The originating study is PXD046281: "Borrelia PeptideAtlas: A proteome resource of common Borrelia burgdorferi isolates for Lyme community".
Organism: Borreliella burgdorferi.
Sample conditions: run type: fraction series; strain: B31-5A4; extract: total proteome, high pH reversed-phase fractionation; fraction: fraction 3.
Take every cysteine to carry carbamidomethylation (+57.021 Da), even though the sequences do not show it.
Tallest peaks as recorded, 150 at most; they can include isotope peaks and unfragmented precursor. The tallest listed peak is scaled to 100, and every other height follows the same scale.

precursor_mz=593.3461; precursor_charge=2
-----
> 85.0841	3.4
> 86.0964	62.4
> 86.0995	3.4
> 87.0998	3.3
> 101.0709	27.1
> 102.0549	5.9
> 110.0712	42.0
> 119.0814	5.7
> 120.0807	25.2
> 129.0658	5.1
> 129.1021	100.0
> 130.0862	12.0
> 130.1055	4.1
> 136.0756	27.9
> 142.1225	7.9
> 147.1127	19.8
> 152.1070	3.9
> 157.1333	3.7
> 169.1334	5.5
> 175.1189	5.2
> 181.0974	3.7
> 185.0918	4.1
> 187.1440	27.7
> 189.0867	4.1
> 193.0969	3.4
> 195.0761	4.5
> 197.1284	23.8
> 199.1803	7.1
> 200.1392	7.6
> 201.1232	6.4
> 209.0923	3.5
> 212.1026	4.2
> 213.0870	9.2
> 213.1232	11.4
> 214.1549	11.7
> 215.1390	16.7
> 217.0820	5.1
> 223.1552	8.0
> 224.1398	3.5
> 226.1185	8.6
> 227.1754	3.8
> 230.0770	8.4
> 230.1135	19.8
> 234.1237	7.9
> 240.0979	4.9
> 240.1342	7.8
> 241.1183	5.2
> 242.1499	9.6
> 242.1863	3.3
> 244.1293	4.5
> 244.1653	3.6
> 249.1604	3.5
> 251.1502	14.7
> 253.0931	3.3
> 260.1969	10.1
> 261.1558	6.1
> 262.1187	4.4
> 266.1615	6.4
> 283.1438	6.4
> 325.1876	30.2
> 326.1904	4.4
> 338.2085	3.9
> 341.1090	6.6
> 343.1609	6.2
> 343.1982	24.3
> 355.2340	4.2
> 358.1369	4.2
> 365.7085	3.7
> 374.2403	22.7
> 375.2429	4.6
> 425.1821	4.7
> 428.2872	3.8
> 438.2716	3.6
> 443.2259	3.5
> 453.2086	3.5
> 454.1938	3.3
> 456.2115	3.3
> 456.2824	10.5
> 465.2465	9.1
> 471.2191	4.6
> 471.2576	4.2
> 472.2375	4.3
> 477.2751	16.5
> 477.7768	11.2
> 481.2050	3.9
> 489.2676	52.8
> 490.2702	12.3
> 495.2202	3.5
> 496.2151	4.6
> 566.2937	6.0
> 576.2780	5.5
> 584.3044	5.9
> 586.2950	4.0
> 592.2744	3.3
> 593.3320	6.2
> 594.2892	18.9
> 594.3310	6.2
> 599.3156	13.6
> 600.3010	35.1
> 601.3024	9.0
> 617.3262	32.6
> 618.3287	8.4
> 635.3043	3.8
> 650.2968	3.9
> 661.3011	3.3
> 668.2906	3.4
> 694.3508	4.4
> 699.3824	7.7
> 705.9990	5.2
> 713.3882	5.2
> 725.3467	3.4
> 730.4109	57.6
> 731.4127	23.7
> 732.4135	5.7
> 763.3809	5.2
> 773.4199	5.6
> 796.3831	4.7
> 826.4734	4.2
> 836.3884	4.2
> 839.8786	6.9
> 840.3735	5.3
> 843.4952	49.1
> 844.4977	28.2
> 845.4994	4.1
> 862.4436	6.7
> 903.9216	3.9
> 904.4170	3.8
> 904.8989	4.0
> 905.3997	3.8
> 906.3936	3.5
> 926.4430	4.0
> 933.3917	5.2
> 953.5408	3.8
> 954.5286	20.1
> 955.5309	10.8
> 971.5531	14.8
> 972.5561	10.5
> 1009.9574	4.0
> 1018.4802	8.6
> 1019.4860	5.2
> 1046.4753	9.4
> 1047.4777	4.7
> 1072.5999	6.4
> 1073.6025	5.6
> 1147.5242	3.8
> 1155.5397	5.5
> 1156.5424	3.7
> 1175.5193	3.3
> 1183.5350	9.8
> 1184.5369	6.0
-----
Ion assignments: 147.1127: y1; 260.1969: y2; 374.2403: y3; 489.2676: y4; 617.3262: y5; 730.4109: y6; 365.7085: y6^2; 843.4952: y7; 971.5531: y8; 1072.5999: y9; 215.1390: b2; 343.1982: b3; 456.2824: b4; 129.1021: y1-H2O; 130.0862: y1-NH3; 242.1863: y2-H2O; 471.2576: y4-H2O; 472.2375: y4-NH3; 600.3010: y5-NH3; 713.3882: y6-NH3; 826.4734: y7-NH3; 954.5286: y8-NH3; 197.1284: b2-H2O; 325.1876: b3-H2O; 438.2716: b4-H2O; 187.1440: a2; 428.2872: a4; 199.1803: internal LL-CO; 212.1026: internal TQ-H2O; 214.1549: internal QL-CO; 227.1754: internal LL; 230.0770: internal N(deam)N; 230.1135: internal TQ; 242.1499: internal QL; 343.1609: internal N(deam)NL; 355.2340: internal QLL; 358.1369: internal QN(deam)N; 471.2191: internal LQN(deam)N; 86.0964: imm. L/I; 101.0709: imm. Q; 87.0998: imm. L/I 13C; 130.1055: y1-H2O 13C; 326.1904: b3-H2O 13C; 375.2429: y3 13C; 490.2702: y4 13C; 601.3024: y5-NH3 13C; 618.3287: y5 13C; 731.4127: y6 13C; 732.4135: y6 13C2; 844.4977: y7 13C; 845.4994: y7 13C2; 955.5309: y8-NH3 13C; 972.5561: y8 13C; 1073.6025: y9 13C
Best match: LTQLLQN(deam)NLK, probability 95%
Modified residues: deamidation on N7
Precursor error: +1.0 ppm
Explained intensity: 59%
Bond coverage: 9 of 9
Observed mass: 1184.678 Da